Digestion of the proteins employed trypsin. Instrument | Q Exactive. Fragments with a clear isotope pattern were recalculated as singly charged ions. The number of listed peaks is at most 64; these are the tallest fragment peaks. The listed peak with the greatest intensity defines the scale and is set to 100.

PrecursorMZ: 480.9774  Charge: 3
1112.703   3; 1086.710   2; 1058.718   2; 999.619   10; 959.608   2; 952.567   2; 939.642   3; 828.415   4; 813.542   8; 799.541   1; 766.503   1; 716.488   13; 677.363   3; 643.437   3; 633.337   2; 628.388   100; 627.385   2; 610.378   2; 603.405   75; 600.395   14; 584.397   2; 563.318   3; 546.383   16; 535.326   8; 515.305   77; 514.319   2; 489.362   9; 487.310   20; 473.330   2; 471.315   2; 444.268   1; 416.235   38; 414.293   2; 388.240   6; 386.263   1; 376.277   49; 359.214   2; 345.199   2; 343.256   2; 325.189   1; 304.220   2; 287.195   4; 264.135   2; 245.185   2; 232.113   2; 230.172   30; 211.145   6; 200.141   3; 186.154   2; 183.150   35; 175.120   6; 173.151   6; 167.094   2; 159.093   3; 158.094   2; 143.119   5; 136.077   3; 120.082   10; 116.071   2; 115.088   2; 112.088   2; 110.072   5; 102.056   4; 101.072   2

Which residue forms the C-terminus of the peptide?
K = lysine.

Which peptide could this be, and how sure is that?
1) [TMT6plex]-GEVLPIGGLK[TMT6plex] (prob. 99%)

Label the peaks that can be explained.
102.06 immonium E
183.15 internal LP-CO
211.15 internal LP
230.17 intact tag
245.19 y2²⁺
287.20 b1
325.19 internal PIGG
376.28 y1
388.24 a2
416.24 b2
487.31 a3
489.36 y2
515.31 b3
546.38 y3
600.40 a4
603.41 y4
610.38 b4-H2O
628.39 b4
716.49 y5
813.54 y6
952.57 b8

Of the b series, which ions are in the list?
b1, b2, b3, b4 and b8.

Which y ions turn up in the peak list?
y1, y2, y3, y4, y5 and y6.

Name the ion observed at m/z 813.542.
m/z 813.542 represents y6, namely the last 6 residues (PIGGLK), charge 1+.